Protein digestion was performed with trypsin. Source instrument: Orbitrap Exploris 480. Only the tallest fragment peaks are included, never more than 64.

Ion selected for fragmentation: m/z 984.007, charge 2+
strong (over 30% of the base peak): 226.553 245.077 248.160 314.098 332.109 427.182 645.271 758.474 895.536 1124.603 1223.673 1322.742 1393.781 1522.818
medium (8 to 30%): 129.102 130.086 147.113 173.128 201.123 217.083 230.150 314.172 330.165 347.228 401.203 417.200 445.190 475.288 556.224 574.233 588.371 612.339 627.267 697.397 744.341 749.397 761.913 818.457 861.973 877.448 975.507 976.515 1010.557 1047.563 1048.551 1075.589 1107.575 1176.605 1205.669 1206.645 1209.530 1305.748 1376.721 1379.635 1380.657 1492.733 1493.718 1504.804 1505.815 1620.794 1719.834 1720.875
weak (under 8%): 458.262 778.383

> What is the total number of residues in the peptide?
The peptide has 18 residues.

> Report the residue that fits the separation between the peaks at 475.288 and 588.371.
The residue mass of leucine or isoleucine (L/I) is 113.084, which matches the gap of 113.083.

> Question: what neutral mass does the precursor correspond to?
1965.999 Da. Working: subtract the proton mass 1.00728 from the m/z, then multiply by 2.

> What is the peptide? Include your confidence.
DESIEAVVNDHGLLQVTK 0.99

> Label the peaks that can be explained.
* 147.113 = y1 +K
* 248.160 = y2 +T
* 347.228 = y3 +V
* 475.288 = y4 +Q
* 588.371 = y5 +L
* 758.474 = y7 +GL
* 895.536 = y8 +H
* 1010.557 = y9 +D
* 1124.603 = y10 +N
* 1223.673 = y11 +V
* 612.339 = y11^2
* 1322.742 = y12 +V
* 1393.781 = y13 +A
* 697.397 = y13^2
* 1522.818 = y14 +E
* 761.913 = y14^2
* 818.457 = y15^2 +I
* 861.973 = y16^2 +S
* 245.077 = b2 +DE
* 332.109 = b3 +S
* 445.190 = b4 +I
* 574.233 = b5 +E
* 645.271 = b6 +A
* 744.341 = b7 +V
* 1209.530 = b11
* 1379.635 = b13 +GL
* 1492.733 = b14 +L
* 1620.794 = b15 +Q
* 1719.834 = b16 +V
* 129.102 = y1-18
* 130.086 = y1-17
* 230.150 = y2-18
* 458.262 = y4-17
* 1107.575 = y10-17
* 1205.669 = y11-18
* 1206.645 = y11-17
* 1504.804 = y14-18
* 314.098 = b3-18
* 427.182 = b4-18
* 556.224 = b5-18
* 627.267 = b6-18
* 217.083 = a2
* 417.200 = a4
* 173.128 = internal SI-28
* 201.123 = internal SI
* 314.172 = internal IEA
* 330.165 = internal ESI
* 401.203 = internal SIEA
* 1505.815 = y14-18+i